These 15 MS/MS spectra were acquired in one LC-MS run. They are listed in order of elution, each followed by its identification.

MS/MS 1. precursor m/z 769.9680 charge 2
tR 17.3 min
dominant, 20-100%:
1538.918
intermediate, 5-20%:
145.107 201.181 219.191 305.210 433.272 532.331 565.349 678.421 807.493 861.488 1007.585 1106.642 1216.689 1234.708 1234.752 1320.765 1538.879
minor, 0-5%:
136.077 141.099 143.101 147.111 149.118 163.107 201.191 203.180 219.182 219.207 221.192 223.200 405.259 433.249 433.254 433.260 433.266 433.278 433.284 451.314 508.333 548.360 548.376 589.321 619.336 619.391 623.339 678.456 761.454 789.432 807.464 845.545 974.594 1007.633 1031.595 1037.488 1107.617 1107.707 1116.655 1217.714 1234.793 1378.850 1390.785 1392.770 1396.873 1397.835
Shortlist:
* (itraq8)-QVSLELGGK(itraq8) (prob. 0.99)
Chemical formula: C54[13C]14H119N17[15N]2O20 | Calculated mass: 1537.9289 Da
Peaks accounted for:
ion	m/z
y1	451.314
y2	508.333
y3	565.349
y4	678.456
y5	807.493
y7	1007.585
y8	1106.642
b1	433.272
b2	532.331
b5	861.488
b6	974.594
b7	1031.595
p-NH3++	761.454
p	1538.918
cleaved tag	305.210

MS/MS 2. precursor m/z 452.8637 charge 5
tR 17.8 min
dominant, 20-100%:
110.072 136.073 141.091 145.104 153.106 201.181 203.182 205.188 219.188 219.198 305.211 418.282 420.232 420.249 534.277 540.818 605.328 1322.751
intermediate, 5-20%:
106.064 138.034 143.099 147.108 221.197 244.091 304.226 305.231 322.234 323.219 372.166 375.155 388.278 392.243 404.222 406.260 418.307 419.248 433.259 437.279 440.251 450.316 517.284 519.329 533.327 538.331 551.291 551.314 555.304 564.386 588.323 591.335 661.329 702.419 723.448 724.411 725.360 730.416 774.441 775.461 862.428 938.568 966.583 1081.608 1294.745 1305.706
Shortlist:
* (itraq8)-DNK(itraq8)NELLTC(cam)IK(itraq8) (prob. 0.98)
Chemical formula: C77[13C]21H170N25[15N]3O29S | Calculated mass: 2259.3025 Da | From protein: MD-2-related lipid-recognition domain-containing protein (Ahy_B03g067213, A0A445A645)
Peaks accounted for:
ion	m/z
y5	938.568
y8	1294.745
b1	420.232
b2	534.277
b3	966.583
b4++	540.818
b5++	605.328
b6	1322.751
b6-NH3	1305.706
a1	392.243
cleaved tag	305.211

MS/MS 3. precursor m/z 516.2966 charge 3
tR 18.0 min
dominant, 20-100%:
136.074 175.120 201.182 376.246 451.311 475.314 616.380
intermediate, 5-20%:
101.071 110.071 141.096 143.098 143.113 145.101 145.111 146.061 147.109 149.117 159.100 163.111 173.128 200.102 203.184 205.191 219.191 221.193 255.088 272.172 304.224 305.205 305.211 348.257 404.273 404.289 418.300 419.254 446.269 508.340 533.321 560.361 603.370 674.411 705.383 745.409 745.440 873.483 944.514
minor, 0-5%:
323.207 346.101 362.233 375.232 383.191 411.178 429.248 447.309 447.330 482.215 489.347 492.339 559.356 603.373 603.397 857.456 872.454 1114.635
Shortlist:
* (itraq8)-AVQAQEGIASLR (prob. 0.99)
Chemical formula: C59[13C]7H115N20[15N]O21 | Calculated mass: 1545.8782 Da | From protein: Uncharacterized protein (Ahy_A06g028190, A0A445CQH5)
Peaks accounted for:
ion	m/z
y1	175.120
y3	375.232
y4	446.269
y5	559.356
y6	616.380
y7	745.409
y8	873.483
y9	944.514
b1	376.246
b2	475.314
b3	603.373
b4	674.411
y4-NH3	429.248
a1	348.257
a2	447.330
Q immonium	101.071
cleaved tag	305.211

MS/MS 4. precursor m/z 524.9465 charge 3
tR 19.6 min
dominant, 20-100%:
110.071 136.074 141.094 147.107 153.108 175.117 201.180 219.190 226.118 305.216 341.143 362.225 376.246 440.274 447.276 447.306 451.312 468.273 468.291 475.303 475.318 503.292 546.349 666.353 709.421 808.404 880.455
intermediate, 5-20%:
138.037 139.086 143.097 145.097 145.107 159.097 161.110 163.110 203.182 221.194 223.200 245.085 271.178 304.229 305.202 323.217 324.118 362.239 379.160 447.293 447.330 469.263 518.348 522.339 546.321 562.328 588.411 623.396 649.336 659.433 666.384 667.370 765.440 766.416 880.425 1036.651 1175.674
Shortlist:
* (itraq8)-YPQDVYSQIR (prob. 0.99)
Chemical formula: C64[13C]7H109N18[15N]O21 | Calculated mass: 1571.8251 Da
Peaks accounted for:
ion	m/z
y1	175.117
y4	503.292
y5	666.353
y6	765.440
y7	880.455
b1	468.273
b4	808.404
y2-NH3	271.178
y5-NH3	649.336
a1	440.274
int PQD	341.143
int YSQ	379.160
Y immonium	136.074

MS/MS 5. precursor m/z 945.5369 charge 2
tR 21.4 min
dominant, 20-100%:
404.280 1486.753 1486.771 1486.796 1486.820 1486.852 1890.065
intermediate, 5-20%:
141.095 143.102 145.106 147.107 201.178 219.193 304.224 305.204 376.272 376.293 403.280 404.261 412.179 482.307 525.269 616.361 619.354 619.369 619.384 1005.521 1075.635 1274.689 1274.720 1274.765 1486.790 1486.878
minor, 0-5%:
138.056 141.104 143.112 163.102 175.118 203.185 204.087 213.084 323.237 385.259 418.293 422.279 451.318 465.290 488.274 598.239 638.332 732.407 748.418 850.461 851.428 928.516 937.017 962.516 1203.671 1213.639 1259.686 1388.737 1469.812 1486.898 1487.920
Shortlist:
* (itraq8)-VPDAQIITEHPPIR (prob. 0.99)
Chemical formula: C78[13C]7H140N23[15N]O24 | Calculated mass: 1889.0678 Da | From protein: Pyrophosphate--fructose 6-phosphate 1-phosphotransferase subunit alpha (PFP-ALPHA, A0A445B0R4)
Peaks accounted for:
ion	m/z
y1	175.118
y3	385.259
y4	482.307
y5	619.369
y6	748.418
y9	1075.635
y10	1203.671
y11	1274.720
y13	1486.796
b1	404.280
b3	616.361
y4-NH3	465.290
a1	376.293
p-NH3++	937.017
p	1890.065
int PDAQ	412.179
int PDAQI	525.269

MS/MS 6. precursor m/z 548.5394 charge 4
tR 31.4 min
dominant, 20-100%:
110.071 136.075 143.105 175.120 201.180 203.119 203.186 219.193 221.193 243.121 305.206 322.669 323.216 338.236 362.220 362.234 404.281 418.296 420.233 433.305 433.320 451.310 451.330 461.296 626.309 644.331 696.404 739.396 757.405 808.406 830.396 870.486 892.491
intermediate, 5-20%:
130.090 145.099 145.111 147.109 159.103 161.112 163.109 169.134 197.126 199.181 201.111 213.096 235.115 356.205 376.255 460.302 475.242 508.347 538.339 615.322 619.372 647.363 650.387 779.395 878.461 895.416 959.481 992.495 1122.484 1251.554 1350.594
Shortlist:
* (itraq8)-GVPVALVEYEGEQHGFR (prob. 0.99)
Chemical formula: C92[13C]7H151N26[15N]O29 | Calculated mass: 2190.1376 Da
Peaks accounted for:
ion	m/z
y1	175.120
y5	644.331
y5++	322.669
y7	830.396
y9	1122.484
y10	1251.554
y11	1350.594
b1	362.234
b2	461.296
y14-H2O++	808.406
a2	433.305
H immonium	110.071
Y immonium	136.075

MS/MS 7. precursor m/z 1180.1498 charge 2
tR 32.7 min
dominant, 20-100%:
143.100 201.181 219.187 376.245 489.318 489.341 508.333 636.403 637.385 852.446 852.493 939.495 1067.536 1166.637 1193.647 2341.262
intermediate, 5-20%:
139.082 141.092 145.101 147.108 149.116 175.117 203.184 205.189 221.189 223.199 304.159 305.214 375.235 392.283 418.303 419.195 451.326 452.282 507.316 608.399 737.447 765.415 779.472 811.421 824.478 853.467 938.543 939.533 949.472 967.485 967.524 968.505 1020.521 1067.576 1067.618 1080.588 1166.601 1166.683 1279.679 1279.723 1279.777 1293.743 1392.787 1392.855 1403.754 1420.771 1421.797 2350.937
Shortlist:
* (itraq8)-ALFTSDQVLLDSQEGK(itraq8) (prob. 0.99)
Chemical formula: C90[13C]14H171N25[15N]2O34 | Calculated mass: 2358.2892 Da | From protein: Peroxidase (Ahy_Scaffold1g107154, A0A444WUN0)
Peaks accounted for:
ion	m/z
y1	451.326
y2	508.333
y3	637.385
y6	967.485
y7	1080.588
y8	1193.647
y10	1420.771
b1	376.245
b2	489.341
b3	636.403
b4	737.447
b5	824.478
b6	939.495
b7	1067.576
b8	1166.637
b9	1279.723
b10	1392.787
y6-H2O	949.472
y10-NH3	1403.754
a3	608.399
cleaved tag	305.214

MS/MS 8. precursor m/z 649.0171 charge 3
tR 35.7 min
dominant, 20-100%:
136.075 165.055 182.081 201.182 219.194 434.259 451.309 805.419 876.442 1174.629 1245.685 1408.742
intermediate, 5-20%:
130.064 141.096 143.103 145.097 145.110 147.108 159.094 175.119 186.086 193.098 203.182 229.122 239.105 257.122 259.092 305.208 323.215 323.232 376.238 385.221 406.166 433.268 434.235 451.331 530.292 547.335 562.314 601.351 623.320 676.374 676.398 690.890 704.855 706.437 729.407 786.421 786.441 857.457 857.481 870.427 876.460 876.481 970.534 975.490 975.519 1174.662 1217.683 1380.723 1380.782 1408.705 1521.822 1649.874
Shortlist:
* (itraq8)-ELEEAVLAGGAAANAVR (prob. 0.90)
Chemical formula: C76[13C]7H141N24[15N]O28 | Calculated mass: 1944.0583 Da
Peaks accounted for:
ion	m/z
y1	175.119
y6	601.351
y8	729.407
y9	786.421
y10	857.457
y11	970.534
b1	434.259
b2	547.335
b3	676.374
b4	805.419
b5	876.460
b6	975.519
y13-NH3++	562.314
y15-H2O	1380.723

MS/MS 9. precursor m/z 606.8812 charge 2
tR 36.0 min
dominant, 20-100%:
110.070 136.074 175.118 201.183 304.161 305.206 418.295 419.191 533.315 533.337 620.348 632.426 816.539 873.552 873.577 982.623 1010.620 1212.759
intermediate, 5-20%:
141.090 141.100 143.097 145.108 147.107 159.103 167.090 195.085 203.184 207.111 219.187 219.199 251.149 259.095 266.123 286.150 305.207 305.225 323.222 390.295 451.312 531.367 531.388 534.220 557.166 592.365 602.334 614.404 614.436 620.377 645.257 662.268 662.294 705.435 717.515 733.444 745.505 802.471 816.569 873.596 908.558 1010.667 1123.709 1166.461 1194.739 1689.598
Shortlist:
* (itraq8)-ILTLAGHIA (prob. 0.99)
Chemical formula: C49[13C]7H97N14[15N]O14 | Calculated mass: 1211.7545 Da | From protein: 50S ribosomal protein (Ahy_A01g004134, A0A445EV02)
Peaks accounted for:
ion	m/z
b1	418.295
b2	531.388
b3	632.426
b4	745.505
b5	816.539
b6	873.577
b7	1010.620
b8	1123.709
a1	390.295
a4	717.515
p	1212.759
int AGH	266.123
H immonium	110.070

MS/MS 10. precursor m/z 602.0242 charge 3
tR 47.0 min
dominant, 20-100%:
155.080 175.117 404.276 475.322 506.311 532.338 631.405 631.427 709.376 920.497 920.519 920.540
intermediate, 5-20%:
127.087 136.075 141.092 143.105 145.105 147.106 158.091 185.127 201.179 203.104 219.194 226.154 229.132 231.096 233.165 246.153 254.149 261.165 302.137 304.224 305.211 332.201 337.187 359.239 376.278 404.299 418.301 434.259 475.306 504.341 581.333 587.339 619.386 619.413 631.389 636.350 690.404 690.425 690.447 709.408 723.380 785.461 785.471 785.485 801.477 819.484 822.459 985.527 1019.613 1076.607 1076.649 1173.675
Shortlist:
* (itraq8)-VAGVPGVTEALFLAR (prob. 0.99)
Chemical formula: C76[13C]7H138N21[15N]O22 | Calculated mass: 1803.0561 Da
Peaks accounted for:
ion	m/z
y1	175.117
y2	246.153
y3	359.239
y4	506.311
y5	619.386
y6	690.425
y7	819.484
y8	920.519
y10	1076.607
y11	1173.675
y11++	587.339
b1	404.276
b2	475.322
b3	532.338
b4	631.405
b6	785.485
y1-NH3	158.091
y2-NH3	229.132
y7-H2O	801.477
a3	504.341
int PG-CO	127.087
int PG	155.080
int AL	185.127
int TE-CO	203.104
int TE	231.096
int GVP	254.149
int TEA	302.137
cleaved tag	305.211
Probably co-isolated: (itraq8)-EFQLYVSGVFTGR/3 at m/z 602.99, with b3 709.376, y7 723.380, b4 822.459, b5 985.527

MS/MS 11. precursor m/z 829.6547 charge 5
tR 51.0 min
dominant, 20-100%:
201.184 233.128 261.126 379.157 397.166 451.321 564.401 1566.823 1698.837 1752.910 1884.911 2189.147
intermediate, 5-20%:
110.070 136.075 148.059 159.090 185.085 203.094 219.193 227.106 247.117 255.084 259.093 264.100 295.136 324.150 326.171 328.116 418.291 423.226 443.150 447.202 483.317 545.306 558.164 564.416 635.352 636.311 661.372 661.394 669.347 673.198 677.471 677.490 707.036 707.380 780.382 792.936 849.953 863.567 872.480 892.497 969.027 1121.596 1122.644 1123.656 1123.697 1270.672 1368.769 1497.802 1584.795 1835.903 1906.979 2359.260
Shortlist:
* (itraq8)-TC(cam)GSK(itraq8)PMDVNHAVLAIGYGVEGGVPYWLIK(itraq8) (prob. 0.90)
Chemical formula: C168[13C]21H299N46[15N]3O50S2 | Calculated mass: 4143.2417 Da | From protein: Cysteine proteinase (Ahy_A01g001703, A0A445EPK8)
Peaks accounted for:
ion	m/z
y1	451.321
y2	564.401
y3	677.490
y4	863.567
y6	1123.697
b9++	792.936
b10++	849.953
b11	1835.903
b12	1906.979
b13+++	669.347
b14+++	707.036
y15-H2O++	969.027
b9-H2O	1566.823
int PYW	447.202
H immonium	110.070
Y immonium	136.075
W immonium	159.090

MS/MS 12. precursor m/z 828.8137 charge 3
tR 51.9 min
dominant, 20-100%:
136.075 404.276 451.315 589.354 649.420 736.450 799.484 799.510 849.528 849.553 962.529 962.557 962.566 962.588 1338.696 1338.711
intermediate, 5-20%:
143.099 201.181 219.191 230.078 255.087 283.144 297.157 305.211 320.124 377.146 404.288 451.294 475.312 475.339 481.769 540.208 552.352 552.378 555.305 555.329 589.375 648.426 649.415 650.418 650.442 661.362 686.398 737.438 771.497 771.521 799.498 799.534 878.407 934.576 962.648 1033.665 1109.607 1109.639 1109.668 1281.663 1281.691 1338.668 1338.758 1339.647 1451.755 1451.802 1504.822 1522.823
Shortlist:
* (itraq8)-VAGGPLYFGDGLALLSPTK(itraq8) (prob. 0.99)
Chemical formula: C102[13C]14H186N26[15N]2O31 | Calculated mass: 2483.4249 Da | From protein: SMP-30/Gluconolactonase/LRE-like region domain-containing protein (Ahy_B09g096037, A0A444XHY4)
Peaks accounted for:
ion	m/z
y1	451.315
y3	649.420
y4	736.450
y5	849.528
y7	1033.665
b1	404.276
b2	475.312
b4	589.354
b6	799.498
b7	962.557
b8	1109.639
b10	1281.691
b11	1338.696
b12	1451.802
b13	1522.823
b13-H2O	1504.822
a6	771.497
int GDG	230.078
int FGD	320.124
int FGDG	377.146
Y immonium	136.075
cleaved tag	305.211

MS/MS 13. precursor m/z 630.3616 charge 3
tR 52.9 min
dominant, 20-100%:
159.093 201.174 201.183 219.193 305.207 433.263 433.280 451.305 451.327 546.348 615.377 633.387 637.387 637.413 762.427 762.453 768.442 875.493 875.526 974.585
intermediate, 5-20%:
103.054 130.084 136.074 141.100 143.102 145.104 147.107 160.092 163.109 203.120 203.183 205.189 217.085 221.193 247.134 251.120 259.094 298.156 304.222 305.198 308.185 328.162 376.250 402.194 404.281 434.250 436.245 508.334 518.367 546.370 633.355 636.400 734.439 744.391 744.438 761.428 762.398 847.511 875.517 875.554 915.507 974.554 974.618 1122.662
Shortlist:
* (itraq8)-QLSELVFMWK(itraq8) (prob. 0.99)
Chemical formula: C75[13C]14H141N19[15N]2O21S | Calculated mass: 1888.0742 Da | From protein: Glycosyltransferase (Ahy_A04g017640, A0A445DBM1)
Peaks accounted for:
ion	m/z
y1	451.327
y2	637.387
y3	768.442
y4	915.507
b1	433.263
b2	546.348
b3	633.387
b4	762.427
b5	875.517
b6	974.585
b3-H2O	615.377
a2	518.367
a4	734.439
W immonium	159.093

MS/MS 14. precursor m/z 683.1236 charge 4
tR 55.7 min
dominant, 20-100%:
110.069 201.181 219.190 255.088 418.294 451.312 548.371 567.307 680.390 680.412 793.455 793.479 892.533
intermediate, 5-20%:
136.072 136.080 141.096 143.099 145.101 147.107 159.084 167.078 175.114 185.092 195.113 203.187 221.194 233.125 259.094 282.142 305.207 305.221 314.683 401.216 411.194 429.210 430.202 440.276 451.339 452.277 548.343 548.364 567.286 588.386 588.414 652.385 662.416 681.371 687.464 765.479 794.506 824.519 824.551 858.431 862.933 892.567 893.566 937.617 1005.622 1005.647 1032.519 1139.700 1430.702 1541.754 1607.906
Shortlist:
* (itraq8)-FDLLVLPPSFPYGGMENPK(itraq8) (prob. 0.98)
Chemical formula: C115[13C]14H197N27[15N]2O33S | Calculated mass: 2728.4760 Da
Peaks accounted for:
ion	m/z
y1	451.312
y2	548.371
y3	662.416
y13++	862.933
b1	452.277
b2	567.307
b3	680.390
b4	793.479
b5	892.533
b6	1005.622
a3	652.385
a4	765.479
int PPS	282.142
int PPSF	429.210

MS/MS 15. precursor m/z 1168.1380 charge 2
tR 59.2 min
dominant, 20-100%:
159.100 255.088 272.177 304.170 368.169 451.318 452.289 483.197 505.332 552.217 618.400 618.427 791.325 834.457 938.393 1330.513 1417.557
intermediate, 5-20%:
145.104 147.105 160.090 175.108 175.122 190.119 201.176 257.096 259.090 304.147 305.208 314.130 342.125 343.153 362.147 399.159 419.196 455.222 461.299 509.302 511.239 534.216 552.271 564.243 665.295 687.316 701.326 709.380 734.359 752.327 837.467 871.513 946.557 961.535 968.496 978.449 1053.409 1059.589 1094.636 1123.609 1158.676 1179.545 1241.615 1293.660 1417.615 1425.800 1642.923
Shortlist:
* (itraq8)-FGPLDLFPEGSPFLLEPR (prob. 0.90)
Chemical formula: C105[13C]7H167N24[15N]O29 | Calculated mass: 2334.2567 Da
Peaks accounted for:
ion	m/z
y1	175.122
y2	272.177
y7	871.513
b1	452.289
b2	509.302
b5	834.457
b7	1094.636

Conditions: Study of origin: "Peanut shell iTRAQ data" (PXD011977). The biological material was derived from Arachis hypogaea. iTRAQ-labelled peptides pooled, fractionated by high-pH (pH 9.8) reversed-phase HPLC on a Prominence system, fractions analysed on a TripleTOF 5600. The sample: run type: fraction series; material: shell; extract: high-pH reversed-phase peptide fraction; itraq channels: mixed treatment conditions. For digestion, trypsin was used. Instrument for these spectra: TripleTOF 5600.